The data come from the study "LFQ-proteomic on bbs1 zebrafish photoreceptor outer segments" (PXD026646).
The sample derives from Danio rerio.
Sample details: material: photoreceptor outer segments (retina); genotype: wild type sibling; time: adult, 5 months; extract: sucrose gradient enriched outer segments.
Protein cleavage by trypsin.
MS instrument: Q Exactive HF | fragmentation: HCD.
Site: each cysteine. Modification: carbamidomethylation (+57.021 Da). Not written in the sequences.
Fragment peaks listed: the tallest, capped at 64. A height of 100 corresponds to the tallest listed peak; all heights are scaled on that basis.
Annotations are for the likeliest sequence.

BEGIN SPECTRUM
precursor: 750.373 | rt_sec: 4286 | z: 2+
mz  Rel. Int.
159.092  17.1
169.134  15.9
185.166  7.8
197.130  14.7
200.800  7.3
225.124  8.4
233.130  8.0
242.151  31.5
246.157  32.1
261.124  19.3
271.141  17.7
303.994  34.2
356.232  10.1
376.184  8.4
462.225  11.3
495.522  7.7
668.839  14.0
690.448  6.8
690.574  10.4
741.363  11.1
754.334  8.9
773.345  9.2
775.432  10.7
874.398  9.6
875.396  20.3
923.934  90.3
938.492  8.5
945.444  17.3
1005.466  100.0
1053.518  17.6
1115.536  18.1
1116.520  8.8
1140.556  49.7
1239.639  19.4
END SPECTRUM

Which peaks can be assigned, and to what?
233.130 → a2
246.157 → y2
261.124 → b2
462.225 → y4
668.839 → y12^2
741.363 → precursor-18^2
775.432 → y7
938.492 → y8
1053.518 → y9
1140.556 → y10
1239.639 → y11

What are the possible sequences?
1. YPVSDYSLLTDAR (prob. 0.99)

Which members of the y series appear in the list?
y2, y4, y7, y8, y9, y10, y11 and y12.

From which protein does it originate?
Alpha-mannosidase 2x isoform X1 (man2a2, A0AC58IXE3), residues 548 to 560.

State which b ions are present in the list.
b2.

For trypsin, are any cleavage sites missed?
Missed cleavages: none.